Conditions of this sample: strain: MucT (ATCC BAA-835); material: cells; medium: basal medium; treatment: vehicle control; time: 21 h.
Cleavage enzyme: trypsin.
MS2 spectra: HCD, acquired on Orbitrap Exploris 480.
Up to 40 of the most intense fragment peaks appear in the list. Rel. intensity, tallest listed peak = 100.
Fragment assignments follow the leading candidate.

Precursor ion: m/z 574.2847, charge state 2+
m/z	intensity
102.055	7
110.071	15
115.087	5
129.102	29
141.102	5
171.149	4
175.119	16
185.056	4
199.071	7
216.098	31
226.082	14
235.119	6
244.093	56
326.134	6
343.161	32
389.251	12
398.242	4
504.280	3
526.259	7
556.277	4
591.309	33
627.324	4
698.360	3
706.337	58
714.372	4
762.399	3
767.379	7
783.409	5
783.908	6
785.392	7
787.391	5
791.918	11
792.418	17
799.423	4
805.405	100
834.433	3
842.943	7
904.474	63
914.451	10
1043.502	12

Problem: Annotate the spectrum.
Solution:
* 175.119 = y1+ +R
* 389.251 = y3+ +TL
* 504.280 = y4+ +D
* 591.309 = y5+ +S
* 706.337 = y6+ +D
* 805.405 = y7+ +V
* 904.474 = y8+ +V
* 244.093 = b2+ +NE
* 343.161 = b3+ +V
* 787.391 = y7-H2O+
* 226.082 = b2-H2O+
* 326.134 = b3-NH3+
* 216.098 = a2+
* 102.055 = immonium E

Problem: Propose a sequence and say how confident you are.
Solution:
- NEVVDSDTLR, very strong, 99%

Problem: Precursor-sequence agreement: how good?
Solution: Calculation gives m/z 574.2831, hence an error of +2.8 ppm.

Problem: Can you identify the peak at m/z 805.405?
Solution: The ion at m/z 805.405 is y7+, corresponding to the last 7 residues (VDSDTLR), charge 1+.

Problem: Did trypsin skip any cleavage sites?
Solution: No missed sites.

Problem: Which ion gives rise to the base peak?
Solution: Ion y7+ is the peak at m/z 805.405: the last 7 residues (VDSDTLR), charge 1+.